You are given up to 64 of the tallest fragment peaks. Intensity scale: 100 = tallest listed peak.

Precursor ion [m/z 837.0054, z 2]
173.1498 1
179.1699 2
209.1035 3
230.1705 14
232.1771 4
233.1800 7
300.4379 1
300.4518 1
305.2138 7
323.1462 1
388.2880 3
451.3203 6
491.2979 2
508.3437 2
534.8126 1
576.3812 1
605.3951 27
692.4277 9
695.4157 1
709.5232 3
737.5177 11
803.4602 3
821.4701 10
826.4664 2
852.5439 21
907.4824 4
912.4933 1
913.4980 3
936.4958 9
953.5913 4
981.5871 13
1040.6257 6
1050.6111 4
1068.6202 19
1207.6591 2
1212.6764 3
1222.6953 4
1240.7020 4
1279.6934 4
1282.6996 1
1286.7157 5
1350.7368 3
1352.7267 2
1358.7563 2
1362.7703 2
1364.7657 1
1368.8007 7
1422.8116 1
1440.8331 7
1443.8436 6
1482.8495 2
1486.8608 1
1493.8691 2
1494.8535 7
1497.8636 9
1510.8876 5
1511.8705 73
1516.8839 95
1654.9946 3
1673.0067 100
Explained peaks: 305.2138 [intact tag] | 451.3203 [y1] | 508.3437 [y2] | 534.8126 [b4²⁺] | 605.3951 [y3] | 692.4277 [y4] | 709.5232 [a1] | 737.5177 [b1] | 803.4602 [y5-H2O] | 821.4701 [y5] | 852.5439 [b2] | 936.4958 [y6] | 953.5913 [a3] | 981.5871 [b3] | 1040.6257 [a4] | 1050.6111 [b4-H2O] | 1068.6202 [b4] | 1222.6953 [b6] | 1673.0067 [precursor]
Best hit: (tmtpro)-K(tmtpro)DQ(deam)SPGK(tmtpro) (0.99)
Elemental formula: C55[13C]21H128N12[15N]6O22; Monoisotopic mass: 1671.9977 Da; Precursor mass error: -0.9 ppm; Backbone bonds with an ion: 6 of 6; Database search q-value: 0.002

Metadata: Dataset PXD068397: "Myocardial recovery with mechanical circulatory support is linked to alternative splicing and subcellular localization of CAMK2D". The biological material was derived from Homo sapiens. The peptides come from proteins digested with trypsin. Data were collected on Q Exactive HF-X. Fragment m/z values are singly charged equivalents where a charge could be assigned, and as recorded otherwise.